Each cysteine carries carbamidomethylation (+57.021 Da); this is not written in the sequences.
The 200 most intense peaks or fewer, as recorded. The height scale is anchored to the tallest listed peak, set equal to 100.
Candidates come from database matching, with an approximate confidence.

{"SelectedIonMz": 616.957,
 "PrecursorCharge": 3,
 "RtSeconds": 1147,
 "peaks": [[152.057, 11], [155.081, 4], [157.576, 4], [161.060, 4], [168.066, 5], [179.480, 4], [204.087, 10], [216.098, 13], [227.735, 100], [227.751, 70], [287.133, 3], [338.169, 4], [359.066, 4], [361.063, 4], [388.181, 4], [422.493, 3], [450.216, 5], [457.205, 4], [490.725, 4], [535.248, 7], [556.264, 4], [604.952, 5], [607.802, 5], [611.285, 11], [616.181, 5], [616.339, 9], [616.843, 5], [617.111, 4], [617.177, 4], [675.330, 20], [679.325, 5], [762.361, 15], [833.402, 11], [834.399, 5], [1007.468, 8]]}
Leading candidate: TNATSPGVNSSASPQSTDK (0.90)
Modified residues: none; Share of listed intensity explained: 28%; Cleavages seen: 8 of 18; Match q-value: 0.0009; Observed mass: 1847.849 Da; Order not shown by the fragments: T1-N2, S5-N9, P14-Q15, S16-K19
Annotation:
m/z 216.098: b2
m/z 287.133: b3
m/z 338.169: y6^2
m/z 388.181: b4
m/z 450.216: y4
m/z 457.205: b5-H2O
m/z 611.285: p-NH3^3
m/z 675.330: y6
m/z 679.325: y14-NH3^2
m/z 762.361: y7
m/z 833.402: y8
m/z 834.399: y8 iso1
m/z 1007.468: y10

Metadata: Digestion enzyme: trypsin. MS/MS fragmentation: HCD.